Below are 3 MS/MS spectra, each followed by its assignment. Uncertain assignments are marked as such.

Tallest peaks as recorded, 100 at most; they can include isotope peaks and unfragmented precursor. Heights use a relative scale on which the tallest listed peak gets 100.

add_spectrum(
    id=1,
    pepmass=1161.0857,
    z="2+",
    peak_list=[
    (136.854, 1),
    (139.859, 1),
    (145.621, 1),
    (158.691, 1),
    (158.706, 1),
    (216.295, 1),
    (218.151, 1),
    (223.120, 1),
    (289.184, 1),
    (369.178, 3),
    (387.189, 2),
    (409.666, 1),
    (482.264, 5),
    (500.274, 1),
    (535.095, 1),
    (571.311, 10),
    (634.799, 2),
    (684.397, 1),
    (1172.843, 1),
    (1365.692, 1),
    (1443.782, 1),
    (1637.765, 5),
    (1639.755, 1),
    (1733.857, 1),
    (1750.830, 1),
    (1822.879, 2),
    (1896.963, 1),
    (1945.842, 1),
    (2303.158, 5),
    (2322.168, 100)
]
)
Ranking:
  (ac)-ATATIALGTDSIKMENGQSTAAK - tentative
Measured neutral mass: 2320.157 Da
Ion assignments: 218.15 is y2, 289.18 is y3, 369.18 is b4-H2O, 387.19 is b4, 482.26 is b5-H2O, 500.27 is b5, 571.31 is b6, 684.40 is b7, 1637.77 is y16, 1733.86 is y17-NH3, 1750.83 is y17

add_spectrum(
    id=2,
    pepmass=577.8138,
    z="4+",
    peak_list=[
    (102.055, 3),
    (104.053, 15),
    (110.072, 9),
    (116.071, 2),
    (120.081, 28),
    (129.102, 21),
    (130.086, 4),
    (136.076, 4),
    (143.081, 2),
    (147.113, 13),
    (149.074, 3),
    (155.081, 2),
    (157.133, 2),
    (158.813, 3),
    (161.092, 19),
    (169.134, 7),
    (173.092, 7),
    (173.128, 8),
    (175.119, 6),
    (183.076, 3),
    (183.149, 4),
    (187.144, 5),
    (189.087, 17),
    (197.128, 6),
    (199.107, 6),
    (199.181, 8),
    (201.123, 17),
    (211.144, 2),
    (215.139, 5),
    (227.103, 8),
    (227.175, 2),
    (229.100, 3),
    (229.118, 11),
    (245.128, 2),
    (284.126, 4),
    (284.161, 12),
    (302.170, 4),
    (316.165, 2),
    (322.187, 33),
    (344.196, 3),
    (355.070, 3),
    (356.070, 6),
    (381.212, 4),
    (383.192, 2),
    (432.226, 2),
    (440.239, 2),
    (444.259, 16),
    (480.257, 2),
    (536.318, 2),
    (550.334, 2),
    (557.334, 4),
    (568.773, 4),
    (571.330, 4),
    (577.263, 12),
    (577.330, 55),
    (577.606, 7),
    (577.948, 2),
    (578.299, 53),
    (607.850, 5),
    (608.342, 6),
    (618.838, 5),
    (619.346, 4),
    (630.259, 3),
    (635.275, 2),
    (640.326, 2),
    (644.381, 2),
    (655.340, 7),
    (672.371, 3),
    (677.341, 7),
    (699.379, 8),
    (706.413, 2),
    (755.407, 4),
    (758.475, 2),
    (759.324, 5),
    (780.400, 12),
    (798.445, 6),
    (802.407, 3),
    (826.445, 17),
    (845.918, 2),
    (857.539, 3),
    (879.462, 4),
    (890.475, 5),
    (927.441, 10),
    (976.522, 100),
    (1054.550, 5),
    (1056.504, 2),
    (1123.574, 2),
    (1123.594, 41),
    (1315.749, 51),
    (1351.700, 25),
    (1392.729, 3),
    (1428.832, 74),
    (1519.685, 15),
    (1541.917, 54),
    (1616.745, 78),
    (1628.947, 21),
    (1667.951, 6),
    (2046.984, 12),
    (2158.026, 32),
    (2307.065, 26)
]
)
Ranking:
  EATVKPFAIDIFPVTNKDFR - firm
Backbone bonds with an ion: 9 of 19 | Measured neutral mass: 2307.226 Da
Ion assignments: 102.06 is a1, 120.08 is imm(F), 173.09 is a2, 175.12 is y1, 183.08 is b2-H2O, 284.13 is b3-H2O, 316.17 is internal PFA, 322.19 is y2, 344.20 is internal FPV, 383.19 is b4-H2O, 440.24 is y7++, 444.26 is internal KPFA, 608.34 is b6-H2O, 618.84 is y10++, 655.34 is internal PVTNKD, 755.41 is b7-H2O, 780.40 is y6, 826.45 is b8-H2O, 879.46 is y7, 890.48 is y15++, 976.52 is y8, 1054.55 is b10-H2O, 1123.59 is y9, 1351.70 is y11

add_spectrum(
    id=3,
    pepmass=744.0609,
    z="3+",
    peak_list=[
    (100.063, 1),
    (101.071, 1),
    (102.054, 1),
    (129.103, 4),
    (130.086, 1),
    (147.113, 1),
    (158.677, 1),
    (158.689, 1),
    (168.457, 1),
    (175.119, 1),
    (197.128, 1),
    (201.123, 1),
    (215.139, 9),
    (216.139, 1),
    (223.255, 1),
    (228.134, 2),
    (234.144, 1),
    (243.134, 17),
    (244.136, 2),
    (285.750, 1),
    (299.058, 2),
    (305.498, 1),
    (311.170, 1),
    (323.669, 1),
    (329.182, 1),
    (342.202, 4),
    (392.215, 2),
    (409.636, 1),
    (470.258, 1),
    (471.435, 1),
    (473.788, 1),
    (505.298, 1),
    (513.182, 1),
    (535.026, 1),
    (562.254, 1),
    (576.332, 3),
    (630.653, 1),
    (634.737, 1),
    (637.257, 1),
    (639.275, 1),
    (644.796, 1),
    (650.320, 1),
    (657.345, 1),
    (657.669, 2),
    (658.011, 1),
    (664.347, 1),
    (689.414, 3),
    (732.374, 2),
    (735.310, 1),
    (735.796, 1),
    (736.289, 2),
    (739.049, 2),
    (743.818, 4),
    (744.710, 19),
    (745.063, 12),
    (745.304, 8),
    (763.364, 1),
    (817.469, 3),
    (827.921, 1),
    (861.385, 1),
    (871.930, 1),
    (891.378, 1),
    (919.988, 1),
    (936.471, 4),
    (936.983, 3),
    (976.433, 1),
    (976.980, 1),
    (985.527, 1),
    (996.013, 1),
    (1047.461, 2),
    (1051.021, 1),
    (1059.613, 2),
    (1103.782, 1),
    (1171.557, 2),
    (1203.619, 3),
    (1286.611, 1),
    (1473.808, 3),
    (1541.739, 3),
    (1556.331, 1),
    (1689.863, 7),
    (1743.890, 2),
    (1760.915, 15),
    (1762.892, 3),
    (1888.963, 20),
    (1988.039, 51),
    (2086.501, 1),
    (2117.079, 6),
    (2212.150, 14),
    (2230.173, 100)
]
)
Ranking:
  LEVQATDREENKQIALGTSK - firm
Backbone bonds with an ion: 14 of 19 | Measured neutral mass: 2229.161 Da
Ion assignments: 101.07 is imm(Q), 102.05 is imm(E), 129.10 is y1-H2O, 130.09 is y1-NH3, 147.11 is y1, 215.14 is a2, 228.13 is internal VQ, 234.14 is y2, 243.13 is b2, 244.14 is b2 isotope, 342.20 is b3, 392.22 is y4, 470.26 is b4, 505.30 is y5, 576.33 is y6, 689.41 is y7, 817.47 is y8, 827.92 is b14++, 919.99 is b16++, 936.47 is y17-NH3++, 985.53 is y18-H2O++, 1059.61 is y10, 1171.56 is b10, 1473.81 is y13, 1541.74 is b13, 1689.86 is y15, 1743.89 is y16-NH3, 1760.92 is y16, 1888.96 is y17, 1988.04 is y18, 2117.08 is y19, 2230.17 is prec

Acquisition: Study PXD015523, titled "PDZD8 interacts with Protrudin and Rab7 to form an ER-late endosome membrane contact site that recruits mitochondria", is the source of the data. Sample: Homo sapiens. The study identifies interaction partners of the ER protein PDZD8 and of Protrudin (ZFYVE27) to characterise an ER–late endosome membrane contact site. Endogenous proteins were immunoprecipitated from crosslinked HCT116 cells with anti-PDZD8 or anti-Protrudin antibodies, or without antibody as control, in three biological replicates each, and analysed by label-free mass spectrometry. The digesting enzyme was trypsin. These spectra were measured on Q Exactive Plus. Note that fragments of known charge are reported as if singly charged.